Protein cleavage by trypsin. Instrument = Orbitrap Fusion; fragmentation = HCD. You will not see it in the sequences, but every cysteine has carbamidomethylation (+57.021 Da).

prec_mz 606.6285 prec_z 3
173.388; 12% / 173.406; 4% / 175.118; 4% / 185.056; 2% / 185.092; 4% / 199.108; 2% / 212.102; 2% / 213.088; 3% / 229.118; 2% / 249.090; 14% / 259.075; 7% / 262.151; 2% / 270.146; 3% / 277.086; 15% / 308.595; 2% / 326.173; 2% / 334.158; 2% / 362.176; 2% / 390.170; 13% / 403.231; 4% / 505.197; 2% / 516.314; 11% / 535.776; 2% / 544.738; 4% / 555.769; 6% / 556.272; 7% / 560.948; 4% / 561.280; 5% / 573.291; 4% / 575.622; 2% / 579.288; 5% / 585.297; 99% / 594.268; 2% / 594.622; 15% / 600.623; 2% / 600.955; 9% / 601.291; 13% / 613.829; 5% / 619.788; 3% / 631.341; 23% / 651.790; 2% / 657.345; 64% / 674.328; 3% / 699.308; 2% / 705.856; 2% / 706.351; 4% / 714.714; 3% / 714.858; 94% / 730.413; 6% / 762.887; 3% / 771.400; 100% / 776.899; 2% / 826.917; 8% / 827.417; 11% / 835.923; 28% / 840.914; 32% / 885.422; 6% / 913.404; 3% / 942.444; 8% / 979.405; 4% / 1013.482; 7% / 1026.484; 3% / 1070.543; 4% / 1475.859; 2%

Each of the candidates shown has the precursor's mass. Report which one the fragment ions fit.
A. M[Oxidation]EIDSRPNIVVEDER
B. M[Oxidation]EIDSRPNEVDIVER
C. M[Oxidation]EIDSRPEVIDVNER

The answer is B.

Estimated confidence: 99%
Peak identities:
y13++	771.40
precursor-CH4SO+++	585.30
y12++	714.86
y11++	657.35
y14++	835.92
y5	631.34
b2	277.09
a2	249.09
b3	390.17
precursor-NH3+++ isotope	601.29
y4	516.31
y14-H2O++ isotope	827.42
precursor-NH3+++	600.96
y14-H2O++	826.92
b2-H2O	259.08
y6	730.41
y10++	613.83
y12-NH3++	706.35
y1	175.12
y9	1070.54
y3	403.23
b9++	544.74
b2-CH4SO	213.09
y13-NH3++	762.89
b4	505.20
b11++	651.79
y9++	535.78
b3-CH4SO	326.17
y12-H2O++	705.86
precursor-H2O+++	600.62
a3	362.18
internal-ID	229.12
b10++	594.27
internal-PN	212.10
Likely interfering peptide: TPAGPNPWESR [z=2] - b2 199.11, y2 262.15, b3 270.15, y5 674.33, y7 885.42, y8 942.44, y9 1013.48